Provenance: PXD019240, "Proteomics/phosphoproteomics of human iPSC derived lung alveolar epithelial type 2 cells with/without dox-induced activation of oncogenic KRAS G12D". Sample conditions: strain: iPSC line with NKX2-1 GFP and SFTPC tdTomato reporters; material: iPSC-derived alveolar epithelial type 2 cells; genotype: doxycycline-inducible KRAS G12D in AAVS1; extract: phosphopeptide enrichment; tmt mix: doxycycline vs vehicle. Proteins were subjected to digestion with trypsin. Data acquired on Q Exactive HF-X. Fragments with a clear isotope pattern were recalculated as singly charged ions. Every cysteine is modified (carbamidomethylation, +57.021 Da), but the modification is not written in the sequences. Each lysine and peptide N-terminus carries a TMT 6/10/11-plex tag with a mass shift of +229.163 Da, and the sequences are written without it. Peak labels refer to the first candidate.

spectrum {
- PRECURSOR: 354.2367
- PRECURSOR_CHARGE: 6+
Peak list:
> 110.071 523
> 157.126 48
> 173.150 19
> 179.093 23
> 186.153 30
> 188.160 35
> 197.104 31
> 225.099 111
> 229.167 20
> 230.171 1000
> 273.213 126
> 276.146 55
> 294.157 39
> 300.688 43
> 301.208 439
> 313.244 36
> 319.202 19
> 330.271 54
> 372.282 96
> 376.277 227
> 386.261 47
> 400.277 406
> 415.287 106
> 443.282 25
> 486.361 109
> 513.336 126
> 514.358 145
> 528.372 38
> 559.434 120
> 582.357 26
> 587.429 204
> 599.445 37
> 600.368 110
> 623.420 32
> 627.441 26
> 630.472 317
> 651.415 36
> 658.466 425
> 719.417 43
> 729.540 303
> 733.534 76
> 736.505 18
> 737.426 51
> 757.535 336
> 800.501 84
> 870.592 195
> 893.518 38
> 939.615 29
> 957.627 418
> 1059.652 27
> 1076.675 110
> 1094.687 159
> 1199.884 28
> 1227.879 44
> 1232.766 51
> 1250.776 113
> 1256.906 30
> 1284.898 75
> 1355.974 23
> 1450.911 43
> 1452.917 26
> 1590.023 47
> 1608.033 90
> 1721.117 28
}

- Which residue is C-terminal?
  The residue is lysine (K).

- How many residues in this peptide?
  The peptide has 11 residues.

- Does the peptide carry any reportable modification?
  Nope.

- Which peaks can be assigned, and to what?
  y1 376.28
y2 513.34
y3 600.37
y3^2 300.69
y4 737.43
y6 893.52
y7 1250.78
b1 587.43
b2 658.47
b3 757.54
b5 1227.88
b6 1284.90
y3-18 582.36
y4-18 719.42
y7-18 1232.77
a1 559.43
a2 630.47
a3 729.54
a5 1199.88
a6 1256.91
internal HS-28 197.10
internal HS 225.10
internal GVH 294.16
internal KG 415.29
internal KGV 514.36
internal LKG 528.37
internal VLKG 627.44
internal KGVH 651.42
imm H 110.07
whole tag 230.17

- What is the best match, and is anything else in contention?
  KAVLKGVHSHK
Probability correct: 98%

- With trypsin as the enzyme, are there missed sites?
  Yes, 2: after K1 and K5.